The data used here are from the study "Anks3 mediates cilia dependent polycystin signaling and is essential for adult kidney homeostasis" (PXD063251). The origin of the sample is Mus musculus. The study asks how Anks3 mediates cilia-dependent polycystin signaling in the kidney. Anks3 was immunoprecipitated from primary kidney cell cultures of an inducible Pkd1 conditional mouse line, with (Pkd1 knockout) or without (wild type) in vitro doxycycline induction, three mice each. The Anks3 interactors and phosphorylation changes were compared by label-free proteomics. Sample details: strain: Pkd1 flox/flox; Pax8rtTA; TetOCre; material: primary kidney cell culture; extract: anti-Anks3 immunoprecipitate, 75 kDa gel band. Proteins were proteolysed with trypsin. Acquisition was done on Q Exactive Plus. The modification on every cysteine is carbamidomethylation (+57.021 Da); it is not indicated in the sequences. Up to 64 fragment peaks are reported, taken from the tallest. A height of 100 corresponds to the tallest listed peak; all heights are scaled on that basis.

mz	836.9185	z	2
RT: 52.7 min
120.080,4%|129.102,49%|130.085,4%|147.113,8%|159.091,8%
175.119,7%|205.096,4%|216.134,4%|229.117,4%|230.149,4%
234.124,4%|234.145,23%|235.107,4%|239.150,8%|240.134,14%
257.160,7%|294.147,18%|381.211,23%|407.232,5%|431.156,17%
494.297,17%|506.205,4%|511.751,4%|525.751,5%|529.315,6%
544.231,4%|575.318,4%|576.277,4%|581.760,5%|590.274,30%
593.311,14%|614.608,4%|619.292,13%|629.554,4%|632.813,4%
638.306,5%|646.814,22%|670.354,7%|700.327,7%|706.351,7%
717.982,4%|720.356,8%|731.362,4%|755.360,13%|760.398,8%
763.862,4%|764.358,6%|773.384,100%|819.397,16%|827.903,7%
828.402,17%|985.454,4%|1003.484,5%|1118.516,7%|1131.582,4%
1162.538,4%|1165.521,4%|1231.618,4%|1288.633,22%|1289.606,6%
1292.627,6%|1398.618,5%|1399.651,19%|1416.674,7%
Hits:
* KQQGLDENHELFSK - very high
Elemental formula: C72H113N21O25
Calculated monoisotopic mass: 1671.8216 Da
Share of listed intensity explained: 56%
Cleavages seen: 10 of 13
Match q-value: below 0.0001
Precursor neutral mass: 1671.822 Da
Peak assignments:
- 129.102: y1-H2O
- 590.274: b10²⁺
- 381.211: y3
- 234.145: y2
- 1288.633: y11
- 646.814: b11²⁺
- 1399.651: y12-NH3
- 828.402: p-NH3²⁺
- 494.297: y4
- 240.134: b2-NH3
- 755.360: b13-NH3²⁺
- 147.113: y1
- 239.150: b2-H2O
- 720.356: b12²⁺
- 760.398: y6
- 1416.674: y12
- 700.327: y12-NH3²⁺
- 827.903: p-H2O²⁺
- 257.160: b2
- 1118.516: y9
- 670.354: b6
- 1292.627: b11
- 764.358: y13-NH3²⁺
- 1003.484: y8
- 581.760: b10-NH3²⁺
- 525.751: b9²⁺
- 638.306: b11-NH3²⁺
- 763.862: b13²⁺
- 216.134: y2-H2O
- 130.085: y1-NH3
- 120.080: immonium F
- 229.117: internal-LD
- 235.107: internal-FS